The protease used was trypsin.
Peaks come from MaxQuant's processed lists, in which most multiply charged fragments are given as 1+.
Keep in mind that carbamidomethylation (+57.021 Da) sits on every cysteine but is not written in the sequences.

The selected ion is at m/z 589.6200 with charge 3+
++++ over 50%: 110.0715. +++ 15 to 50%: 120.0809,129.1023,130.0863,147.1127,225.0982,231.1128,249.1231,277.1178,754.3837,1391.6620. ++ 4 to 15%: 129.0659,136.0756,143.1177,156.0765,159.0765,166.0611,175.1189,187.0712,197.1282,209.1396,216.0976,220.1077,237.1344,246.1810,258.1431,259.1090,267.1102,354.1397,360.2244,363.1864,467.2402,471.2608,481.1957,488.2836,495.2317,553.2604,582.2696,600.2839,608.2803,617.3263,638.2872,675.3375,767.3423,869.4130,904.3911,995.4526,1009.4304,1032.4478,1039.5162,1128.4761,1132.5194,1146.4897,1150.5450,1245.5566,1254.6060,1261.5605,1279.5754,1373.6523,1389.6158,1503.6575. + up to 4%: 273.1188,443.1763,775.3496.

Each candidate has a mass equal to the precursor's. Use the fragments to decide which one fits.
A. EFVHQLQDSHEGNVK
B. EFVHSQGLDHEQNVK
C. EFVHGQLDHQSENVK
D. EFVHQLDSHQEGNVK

Answer: B
Looking at matched b and y ions, we get 7 for A, 13 for B, 6 for C and 8 for D.

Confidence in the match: almost certain
Interpreted peaks: 147.1127 (y1), 246.1810 (y2), 360.2244 (y3), 488.2836 (y4), 617.3263 (y5), 754.3837 (y6), 869.4130 (y7), 1039.5162 (y9), 1254.6060 (y11), 1391.6620 (y12), 277.1178 (b2), 600.2839 (b5), 1279.5754 (b11), 129.1023 (y1-H2O), 130.0863 (y1-NH3), 471.2608 (y4-NH3), 1373.6523 (y12-H2O), 259.1090 (b2-H2O), 495.2317 (b4-H2O), 582.2696 (b5-H2O), 767.3423 (b7-H2O), 995.4526 (b9-H2O), 1132.5194 (b10-H2O), 1261.5605 (b11-H2O), 1389.6158 (b12-H2O), 1503.6575 (b13-H2O), 249.1231 (a2), 209.1396 (int. VH-CO), 216.0976 (int. SQ), 225.0982 (int. HS), 237.1344 (int. VH), 267.1102 (int. HE), 273.1188 (int. SQG), 110.0715 (imm H), 120.0809 (imm F)